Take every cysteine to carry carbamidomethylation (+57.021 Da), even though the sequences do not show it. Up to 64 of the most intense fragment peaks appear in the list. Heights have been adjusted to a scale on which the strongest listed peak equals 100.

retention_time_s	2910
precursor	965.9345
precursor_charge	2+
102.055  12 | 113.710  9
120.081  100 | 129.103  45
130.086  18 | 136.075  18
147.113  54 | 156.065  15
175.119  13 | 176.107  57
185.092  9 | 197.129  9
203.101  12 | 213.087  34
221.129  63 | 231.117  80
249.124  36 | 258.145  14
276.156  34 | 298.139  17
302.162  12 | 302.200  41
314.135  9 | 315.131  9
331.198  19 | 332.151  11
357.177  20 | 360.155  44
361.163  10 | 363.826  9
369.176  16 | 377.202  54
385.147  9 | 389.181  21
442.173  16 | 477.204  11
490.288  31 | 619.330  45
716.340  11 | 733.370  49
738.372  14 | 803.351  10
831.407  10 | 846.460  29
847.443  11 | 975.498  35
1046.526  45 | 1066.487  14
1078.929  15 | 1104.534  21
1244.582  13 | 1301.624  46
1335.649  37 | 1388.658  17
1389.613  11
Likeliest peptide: FTETSGGM[Oxidation]EELNELTEK [0.99]
Modified residues: oxidation on M8
Calculated mass: 1929.8514 Da
Intensity explained: 60%
Cleavages seen: 10 of 16
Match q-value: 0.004
Protein: Uncharacterized protein (PTTT1_LOCUS33242, A0A8J9T7E9)
Organism: Phaeodactylum tricornutum
Order taken from the database: F1-T2, E3-M8
Identified fragments: 102.06 = imm E | 120.08 = imm F | 129.10 = y1-H2O | 130.09 = y1-NH3 | 147.11 = y1 | 221.13 = a2 | 231.12 = b2-H2O | 249.12 = b2 | 258.15 = y2-H2O | 276.16 = y2 | 357.18 = internal ELN | 360.16 = b3-H2O | 377.20 = y3 | 490.29 = y4 | 619.33 = y5 | 716.34 = y6-NH3 | 733.37 = y6 | 846.46 = y7 | 975.50 = y8 | 1104.53 = y9 | 1301.62 = y12-CH4SO | 1388.66 = y13-CH4SO

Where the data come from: The analysed material came from Phaeodactylum tricornutum. Peptides were generated by digestion with trypsin. Instrument and fragmentation method: Q Exactive HF, HCD.